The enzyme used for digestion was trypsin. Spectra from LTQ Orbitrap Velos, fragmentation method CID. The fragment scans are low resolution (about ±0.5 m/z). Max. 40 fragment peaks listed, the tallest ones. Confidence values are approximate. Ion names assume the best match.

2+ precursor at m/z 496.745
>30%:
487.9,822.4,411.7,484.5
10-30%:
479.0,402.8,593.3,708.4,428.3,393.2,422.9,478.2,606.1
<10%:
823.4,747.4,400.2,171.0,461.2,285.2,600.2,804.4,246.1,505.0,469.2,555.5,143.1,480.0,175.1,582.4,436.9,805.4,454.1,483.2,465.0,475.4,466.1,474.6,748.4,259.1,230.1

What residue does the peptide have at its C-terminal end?
Residue: arginine (R).

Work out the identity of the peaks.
{"y1": 175.1, "y2": 246.1, "y3": 393.2, "y5": 593.3, "y6": 708.4, "y7": 822.4, "y7++": 411.7, "y8++": 461.2, "b2": 171.0, "b3": 285.2, "b4": 400.2, "b6": 600.2, "b7": 747.4, "y7-H2O": 804.4, "y7-H2O++": 402.8, "b5-H2O": 483.2, "b6-H2O": 582.4, "a2": 143.1, "p-H2O++": 487.9, "b7 isotope": 748.4, "y7 isotope": 823.4}

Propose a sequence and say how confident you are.
AVNDTVM(+15.99)AR
Assignment confidence: 0.99
Alternatives: none

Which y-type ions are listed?
y1, y2, y3, y5, y6, y7 and y8.

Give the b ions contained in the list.
b2, b3, b4, b6 and b7.

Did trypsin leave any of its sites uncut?
There are none.

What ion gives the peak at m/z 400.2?
m/z 400.2 = b4; the first 4 residues (AVND), charge 1+.